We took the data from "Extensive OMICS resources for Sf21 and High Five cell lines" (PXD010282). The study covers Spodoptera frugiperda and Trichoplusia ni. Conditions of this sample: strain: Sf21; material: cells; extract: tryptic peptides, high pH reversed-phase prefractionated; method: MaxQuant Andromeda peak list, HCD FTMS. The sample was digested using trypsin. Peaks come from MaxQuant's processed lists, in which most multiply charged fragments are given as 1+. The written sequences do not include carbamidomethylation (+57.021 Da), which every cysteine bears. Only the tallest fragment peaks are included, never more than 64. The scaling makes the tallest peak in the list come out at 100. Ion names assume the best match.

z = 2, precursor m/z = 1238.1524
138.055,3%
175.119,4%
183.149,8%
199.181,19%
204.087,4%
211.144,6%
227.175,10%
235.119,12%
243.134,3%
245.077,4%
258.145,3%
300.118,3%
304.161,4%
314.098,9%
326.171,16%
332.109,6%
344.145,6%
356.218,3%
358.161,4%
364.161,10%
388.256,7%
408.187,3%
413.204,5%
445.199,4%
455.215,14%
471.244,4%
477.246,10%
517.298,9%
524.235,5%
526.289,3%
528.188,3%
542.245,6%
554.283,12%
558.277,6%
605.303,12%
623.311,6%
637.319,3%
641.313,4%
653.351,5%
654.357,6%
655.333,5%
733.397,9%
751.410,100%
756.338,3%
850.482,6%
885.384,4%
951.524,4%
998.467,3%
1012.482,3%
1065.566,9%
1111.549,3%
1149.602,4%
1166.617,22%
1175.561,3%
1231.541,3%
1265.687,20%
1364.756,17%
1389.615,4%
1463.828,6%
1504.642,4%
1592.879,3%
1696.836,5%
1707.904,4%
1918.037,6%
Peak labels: y6 at 751.410 | y10 at 1166.617 | y11 at 1265.687 | a2 at 199.181 | y12 at 1364.756 | internal PID at 326.171 | internal PIDE at 455.215 | internal PIDEV at 554.283 | internal PH at 235.119 | internal PHELQ at 605.303 | internal PHEL at 477.246 | b2 at 227.175 | internal PHE at 364.161 | y9 at 1065.566 | internal EDS-H2O at 314.098 | y4 at 517.298 | y6-H2O at 733.397 | internal PI-CO at 183.149 | y3 at 388.256 | y17 at 1918.037 | y7 at 850.482 | y13 at 1463.828 | y5 at 654.357 | internal DEV at 344.145 | internal EDS at 332.109 | internal PI at 211.144 | b5 at 558.277 | internal PIDEVV at 653.351 | b6 at 655.333 | internal DSPI at 413.204 | b4 at 471.244 | y15 at 1707.904 | internal IED at 358.161 | y8 at 951.524 | y10-NH3 at 1149.602 | internal ED at 245.077 | b9 at 1012.482 | y14 at 1592.879 | b6-H2O at 637.319 | b3 at 356.218 | b10 at 1111.549 | internal DSP at 300.118 | y2-NH3 at 258.145 | internal IE at 243.134
Possible sequences:
  LIEDSPIDEVVVTNTVPHELQK 99%
PTMs: none
Chemical formula: C109H179N27O38
Calculated mass: 2474.2904 Da
Mass error: -0.1 ppm
Intensity explained: 85%
Bonds covered: 18 of 21
Observed mass: 2474.290 Da
Order not shown by the fragments: L20-K22